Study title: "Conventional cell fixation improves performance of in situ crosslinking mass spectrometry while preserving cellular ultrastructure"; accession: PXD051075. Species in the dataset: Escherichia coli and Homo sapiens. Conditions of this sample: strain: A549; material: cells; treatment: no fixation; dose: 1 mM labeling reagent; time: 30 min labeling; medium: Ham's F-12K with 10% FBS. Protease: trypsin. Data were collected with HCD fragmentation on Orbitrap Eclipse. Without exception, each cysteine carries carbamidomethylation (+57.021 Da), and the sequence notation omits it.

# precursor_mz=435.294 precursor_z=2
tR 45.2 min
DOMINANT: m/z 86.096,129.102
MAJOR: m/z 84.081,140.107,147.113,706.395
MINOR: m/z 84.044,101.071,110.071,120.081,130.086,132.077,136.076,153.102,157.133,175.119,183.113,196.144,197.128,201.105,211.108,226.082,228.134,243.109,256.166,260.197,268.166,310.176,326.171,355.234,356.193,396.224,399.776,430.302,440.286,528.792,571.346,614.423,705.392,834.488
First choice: AK[Propionyl]K[Propionyl]AVLK (good, 90%)
Elemental formula: C41H76N10O10; Calculated monoisotopic mass: 868.5746 Da; Share of listed intensity explained: 54%; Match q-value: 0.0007; Stretches of unproven order: A4-V5
Labelled peaks: imm L/I at 86.096, y1-H2O at 129.102, imm K-NH3 at 84.081, y1 at 147.113, y5 at 614.423, y1-NH3 at 130.086, int(K[Propionyl]AV) at 355.234, b2 at 256.166, y2 at 260.197, b3 at 440.286, y6(2+) at 399.776, y4 at 430.302